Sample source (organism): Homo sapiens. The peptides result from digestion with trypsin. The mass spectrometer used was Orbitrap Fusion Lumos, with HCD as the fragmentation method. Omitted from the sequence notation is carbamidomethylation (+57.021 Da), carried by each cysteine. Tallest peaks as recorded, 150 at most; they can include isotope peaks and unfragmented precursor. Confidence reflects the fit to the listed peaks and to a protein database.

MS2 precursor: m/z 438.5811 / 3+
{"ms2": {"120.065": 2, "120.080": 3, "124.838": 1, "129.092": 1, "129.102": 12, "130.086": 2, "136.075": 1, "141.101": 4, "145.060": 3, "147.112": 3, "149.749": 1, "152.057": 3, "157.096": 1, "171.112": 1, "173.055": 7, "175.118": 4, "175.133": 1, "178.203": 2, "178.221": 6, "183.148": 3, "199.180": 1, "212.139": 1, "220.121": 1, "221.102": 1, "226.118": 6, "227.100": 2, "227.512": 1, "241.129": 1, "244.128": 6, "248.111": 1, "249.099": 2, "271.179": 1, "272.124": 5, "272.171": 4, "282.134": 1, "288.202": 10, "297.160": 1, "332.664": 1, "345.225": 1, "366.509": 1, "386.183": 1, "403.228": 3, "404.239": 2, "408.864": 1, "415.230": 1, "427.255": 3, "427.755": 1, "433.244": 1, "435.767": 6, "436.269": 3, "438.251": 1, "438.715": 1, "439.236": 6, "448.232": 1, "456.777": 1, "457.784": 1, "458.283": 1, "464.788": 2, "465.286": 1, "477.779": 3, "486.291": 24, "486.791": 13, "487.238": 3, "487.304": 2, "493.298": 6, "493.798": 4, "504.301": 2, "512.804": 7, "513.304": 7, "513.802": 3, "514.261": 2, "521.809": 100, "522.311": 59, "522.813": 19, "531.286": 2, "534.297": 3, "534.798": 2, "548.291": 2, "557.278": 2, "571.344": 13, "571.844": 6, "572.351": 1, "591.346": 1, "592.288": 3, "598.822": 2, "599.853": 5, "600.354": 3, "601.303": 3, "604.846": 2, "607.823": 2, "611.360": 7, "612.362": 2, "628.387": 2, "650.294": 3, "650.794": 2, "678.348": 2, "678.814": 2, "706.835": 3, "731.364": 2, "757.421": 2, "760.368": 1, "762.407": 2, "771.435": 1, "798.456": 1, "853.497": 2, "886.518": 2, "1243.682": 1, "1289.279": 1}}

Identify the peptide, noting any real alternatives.
DGVATK[+114.0429]SIRPR (very strong)

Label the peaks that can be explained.
521.81 = y8(2+); 522.31 = y8(2+) M+1; 486.29 = y7(2+); 522.81 = y8(2+) M+2; 486.79 = y7(2+) M+1; 571.34 = y9(2+); 129.10 = internal GV-CO; 512.80 = y8-H2O(2+); 611.36 = y5-NH3; 173.06 = b2; 513.30 = y8-H2O(2+) M+1; 435.77 = y6(2+); 244.13 = a3; 571.84 = y9(2+) M+1; 599.85 = y10(2+); 272.12 = b3; 272.17 = y2; 175.12 = y1; 513.80 = y8-H2O(2+) M+2; 436.27 = y6(2+) M+1; 145.06 = a2; 600.35 = y10(2+) M+1; 427.26 = y6-NH3(2+); 477.78 = y7-NH3(2+); 612.36 = y5-NH3 M+1; 628.39 = y5; 853.50 = y6-NH3; 591.35 = y10-NH3(2+); 415.23 = internal ATK[+114.0429]; 427.76 = y6-NH3(2+) M+1; 157.10 = internal GV; 171.11 = internal VA; 271.18 = y4(2+)